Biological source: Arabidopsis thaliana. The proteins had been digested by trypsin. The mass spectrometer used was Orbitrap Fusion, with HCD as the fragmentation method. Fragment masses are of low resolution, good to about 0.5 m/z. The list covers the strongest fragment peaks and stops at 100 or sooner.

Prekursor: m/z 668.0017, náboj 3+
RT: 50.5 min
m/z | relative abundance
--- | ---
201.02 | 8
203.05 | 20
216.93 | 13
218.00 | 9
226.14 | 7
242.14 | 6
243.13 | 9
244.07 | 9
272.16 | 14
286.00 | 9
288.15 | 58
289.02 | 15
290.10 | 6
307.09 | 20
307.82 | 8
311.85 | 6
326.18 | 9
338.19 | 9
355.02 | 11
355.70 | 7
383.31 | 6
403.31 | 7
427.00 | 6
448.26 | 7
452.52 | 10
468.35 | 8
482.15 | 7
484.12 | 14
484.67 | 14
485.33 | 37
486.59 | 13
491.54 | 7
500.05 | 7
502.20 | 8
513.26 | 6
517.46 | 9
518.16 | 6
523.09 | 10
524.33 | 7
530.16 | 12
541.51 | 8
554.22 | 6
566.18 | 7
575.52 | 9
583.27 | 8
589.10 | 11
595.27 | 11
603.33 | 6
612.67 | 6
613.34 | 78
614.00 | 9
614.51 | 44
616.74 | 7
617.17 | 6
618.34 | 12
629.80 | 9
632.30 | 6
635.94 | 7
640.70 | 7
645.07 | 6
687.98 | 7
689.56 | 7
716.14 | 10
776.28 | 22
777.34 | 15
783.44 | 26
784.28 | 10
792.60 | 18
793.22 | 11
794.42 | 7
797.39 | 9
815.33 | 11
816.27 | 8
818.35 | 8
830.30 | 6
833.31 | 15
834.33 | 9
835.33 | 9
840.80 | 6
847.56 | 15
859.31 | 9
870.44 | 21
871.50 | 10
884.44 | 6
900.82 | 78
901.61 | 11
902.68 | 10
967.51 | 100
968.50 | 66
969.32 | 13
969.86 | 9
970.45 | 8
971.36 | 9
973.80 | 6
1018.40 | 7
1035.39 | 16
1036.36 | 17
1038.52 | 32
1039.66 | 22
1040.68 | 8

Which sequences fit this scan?
1) AMSESSENKAPSGLPIDLR (99%)

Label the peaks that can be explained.
203.05 b2, 288.15 y2, 403.31 y3, 518.16 b10²⁺, 595.27 y5-H2O, 613.34 y5, 783.44 y7, 784.28 y7 isotope, 792.60 y15²⁺, 818.35 b8-H2O, 870.44 y8, 871.50 y8 isotope, 900.82 y17²⁺, 967.51 y9, 968.50 y9 isotope, 1018.40 b10-NH3, 1035.39 b10, 1038.52 y10, 1039.66 y10 isotope